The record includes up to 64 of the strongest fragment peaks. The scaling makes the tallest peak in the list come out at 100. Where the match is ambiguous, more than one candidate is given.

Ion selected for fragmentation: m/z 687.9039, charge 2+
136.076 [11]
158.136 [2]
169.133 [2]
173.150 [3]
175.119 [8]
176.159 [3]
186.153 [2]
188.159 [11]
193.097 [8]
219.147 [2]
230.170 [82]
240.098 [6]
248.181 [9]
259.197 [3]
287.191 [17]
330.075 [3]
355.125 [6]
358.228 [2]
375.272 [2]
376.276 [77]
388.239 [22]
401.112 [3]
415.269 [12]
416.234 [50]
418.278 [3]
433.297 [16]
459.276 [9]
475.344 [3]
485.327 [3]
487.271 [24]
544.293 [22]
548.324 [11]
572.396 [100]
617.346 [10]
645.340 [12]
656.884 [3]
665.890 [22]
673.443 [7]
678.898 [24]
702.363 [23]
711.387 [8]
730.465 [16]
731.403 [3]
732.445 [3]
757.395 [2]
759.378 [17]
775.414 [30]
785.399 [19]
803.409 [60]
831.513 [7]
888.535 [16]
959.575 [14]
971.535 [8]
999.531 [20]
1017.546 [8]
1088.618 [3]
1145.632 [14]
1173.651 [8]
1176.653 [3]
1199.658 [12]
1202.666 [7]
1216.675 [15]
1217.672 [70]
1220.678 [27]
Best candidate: [TMT6plex]-GEAGTGTPVK[TMT6plex]
Certainty: 99%
Other contenders: none
Modifications: a TMT 6/10/11-plex tag on the N-terminus and a TMT 6/10/11-plex tag on K10
Error: +0.9 ppm
Intensity explained: 66%
Cleavages seen: 9 of 9
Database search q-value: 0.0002
Taxon: Homo sapiens
Measured neutral mass: 1373.793 Da
Residues whose order the peaks leave open: none
Ion assignments: 230.170 -> whole tag | 259.197 -> a1 | 287.191 -> b1 | 376.276 -> y1 | 388.239 -> a2 | 416.234 -> b2 | 459.276 -> a3 | 475.344 -> y2 | 487.271 -> b3 | 544.293 -> b4 | 572.396 -> y3 | 617.346 -> a5 | 645.340 -> b5 | 673.443 -> y4 | 678.898 -> parent-H2O++ | 702.363 -> b6 | 730.465 -> y5 | 775.414 -> a7 | 785.399 -> b7-H2O | 803.409 -> b7 | 831.513 -> y6 | 888.535 -> y7 | 959.575 -> y8 | 971.535 -> a9 | 999.531 -> b9 | 1088.618 -> y9

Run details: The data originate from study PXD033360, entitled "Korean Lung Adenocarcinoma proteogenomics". In terms of species, the sample is from Homo sapiens. Sample conditions: material: lung tissue; clinical group: never-smoker lung adenocarcinoma without EGFR or ALK alteration; extract: tryptic peptides, high-pH reversed-phase fraction, global proteome; fraction: 9. Digested with trypsin. Tandem mass spectra were obtained on Q Exactive by means of HCD fragmentation.